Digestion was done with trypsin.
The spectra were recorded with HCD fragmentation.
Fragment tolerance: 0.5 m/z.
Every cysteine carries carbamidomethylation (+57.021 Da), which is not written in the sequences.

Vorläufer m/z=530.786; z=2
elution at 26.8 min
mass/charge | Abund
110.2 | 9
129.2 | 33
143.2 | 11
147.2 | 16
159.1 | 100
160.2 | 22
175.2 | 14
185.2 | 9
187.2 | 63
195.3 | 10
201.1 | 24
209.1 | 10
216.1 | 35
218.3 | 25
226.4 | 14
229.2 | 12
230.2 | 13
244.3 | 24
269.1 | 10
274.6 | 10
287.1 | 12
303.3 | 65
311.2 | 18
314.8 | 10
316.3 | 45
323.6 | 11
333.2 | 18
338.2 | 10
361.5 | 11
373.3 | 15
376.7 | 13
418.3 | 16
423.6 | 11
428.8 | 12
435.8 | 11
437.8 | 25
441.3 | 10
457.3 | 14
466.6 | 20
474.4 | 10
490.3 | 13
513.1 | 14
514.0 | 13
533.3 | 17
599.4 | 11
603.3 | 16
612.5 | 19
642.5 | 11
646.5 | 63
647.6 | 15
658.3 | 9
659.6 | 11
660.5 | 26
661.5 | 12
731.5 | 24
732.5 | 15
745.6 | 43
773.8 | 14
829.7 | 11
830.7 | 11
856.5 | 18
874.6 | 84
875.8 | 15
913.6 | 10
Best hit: SVEVLDDKR
Match confidence: confident, 99%
Other contenders: none
Formula: C44H77N13O17
Bond coverage: 7 of 8
Species: Deinococcus radiodurans
Ions assigned:
a2: 159.1
y1: 175.2
b2: 187.2
y2: 303.3
b3: 316.3
y6++: 373.3
y3: 418.3
y7++: 437.8
y4: 533.3
y5: 646.5
y5 isotope: 647.6
y6: 745.6
y7-H2O: 856.5
y7: 874.6
y7 isotope: 875.8